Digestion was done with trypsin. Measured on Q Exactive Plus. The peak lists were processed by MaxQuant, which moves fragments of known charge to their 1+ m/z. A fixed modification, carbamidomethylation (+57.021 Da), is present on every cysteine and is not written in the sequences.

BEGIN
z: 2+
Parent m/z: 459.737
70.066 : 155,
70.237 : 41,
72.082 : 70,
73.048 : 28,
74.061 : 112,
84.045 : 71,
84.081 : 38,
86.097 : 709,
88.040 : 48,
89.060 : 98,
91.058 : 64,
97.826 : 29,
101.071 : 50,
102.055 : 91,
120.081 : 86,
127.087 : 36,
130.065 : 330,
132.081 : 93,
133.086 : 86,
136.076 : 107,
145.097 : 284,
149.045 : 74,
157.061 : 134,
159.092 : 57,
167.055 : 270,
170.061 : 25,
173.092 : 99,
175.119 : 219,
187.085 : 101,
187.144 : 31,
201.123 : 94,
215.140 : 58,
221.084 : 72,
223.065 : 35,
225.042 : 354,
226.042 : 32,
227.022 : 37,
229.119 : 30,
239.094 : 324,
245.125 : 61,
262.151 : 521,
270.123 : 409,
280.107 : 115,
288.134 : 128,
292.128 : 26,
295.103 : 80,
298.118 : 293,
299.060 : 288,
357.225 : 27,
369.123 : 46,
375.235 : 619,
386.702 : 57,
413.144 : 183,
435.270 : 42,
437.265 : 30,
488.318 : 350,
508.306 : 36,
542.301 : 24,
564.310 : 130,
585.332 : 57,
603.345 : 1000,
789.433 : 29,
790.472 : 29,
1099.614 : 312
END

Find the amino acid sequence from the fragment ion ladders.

With m/z 459.737 and charge 2+, the precursor has a neutral mass of 917.459 Da.

The y series goes from the C-terminus, and its starting value is water plus a proton (19.018):
y1 175.119: +156.101 = R
y2 262.151: +87.032 = S
y3 375.235: +113.084 = L/I
y4 488.318: +113.083 = L/I
y5 603.345: +115.027 = D
Last y -> MH+ (whole peptide): 315.12 = a gap, perhaps E + W

These singly charged ions give only part of the sequence: <315.12>DLLSR. Read L as L or I.

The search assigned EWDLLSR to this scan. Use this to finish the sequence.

315.12: EW, 315.122 by calculation
Total: 917.461 Da calculated, 917.459 Da from the precursor.

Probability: 99%
Ion assignments: 84.05 immonium E-H2O, 86.10 immonium L/I, 88.04 immonium D, 102.06 a1, 159.09 immonium W, 175.12 y1, 201.12 internal LS, 229.12 internal DL, 245.13 y2-NH3, 262.15 y2, 288.13 a2, 298.12 b2-H2O, 357.23 y3-H2O, 375.24 y3, 386.70 y6-NH3++, 413.14 b3-H2O, 488.32 y4, 585.33 y5-H2O, 603.35 y5